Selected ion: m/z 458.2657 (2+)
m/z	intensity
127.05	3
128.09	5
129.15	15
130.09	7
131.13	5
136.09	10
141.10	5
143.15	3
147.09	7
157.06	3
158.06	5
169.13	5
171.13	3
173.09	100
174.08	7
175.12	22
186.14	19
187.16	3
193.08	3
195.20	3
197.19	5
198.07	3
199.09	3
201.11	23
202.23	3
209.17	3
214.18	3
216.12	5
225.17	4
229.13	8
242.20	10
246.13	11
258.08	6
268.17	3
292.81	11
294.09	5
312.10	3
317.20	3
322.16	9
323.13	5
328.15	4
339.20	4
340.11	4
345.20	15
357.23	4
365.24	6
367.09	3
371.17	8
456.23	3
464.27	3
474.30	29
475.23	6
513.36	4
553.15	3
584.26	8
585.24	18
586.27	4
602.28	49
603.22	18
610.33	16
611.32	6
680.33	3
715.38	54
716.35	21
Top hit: [Acetyl]-SLAKEVAR (moderate) / SLAK[Acetyl]EVAR (very weak)
From protein: 3-oxoacyl-[acyl-carrier-protein] reductase (Cbr4, Q7TS56); Observed mass: 914.517 Da
Fragment assignments, taking the likeliest candidate:
* 130.09 = b1
* 157.06 = y1-H2O
* 158.06 = y1-NH3
* 175.12 = y1
* 225.17 = b2-H2O
* 246.13 = y2
* 292.81 = y5-H2O++
* 345.20 = y3
* 371.17 = b7++
* 456.23 = y4-H2O
* 474.30 = y4
* 475.23 = y4 isotope
* 584.26 = y5-H2O
* 585.24 = y5-NH3
* 586.27 = y5-NH3 isotope
* 602.28 = y5
* 603.22 = y5 isotope

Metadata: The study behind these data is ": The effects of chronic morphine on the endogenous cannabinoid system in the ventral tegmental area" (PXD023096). Source species: Rattus norvegicus. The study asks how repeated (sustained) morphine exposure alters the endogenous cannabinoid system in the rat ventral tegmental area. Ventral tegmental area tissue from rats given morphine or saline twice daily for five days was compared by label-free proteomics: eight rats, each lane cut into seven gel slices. The sample: strain: Sprague Dawley; material: ventral tegmental area tissue; extract: RIPA lysate, SDS-PAGE in-gel trypsin digest. Spectra were acquired on Orbitrap Fusion Lumos. MS2 resolution: low (0.5 m/z tolerance).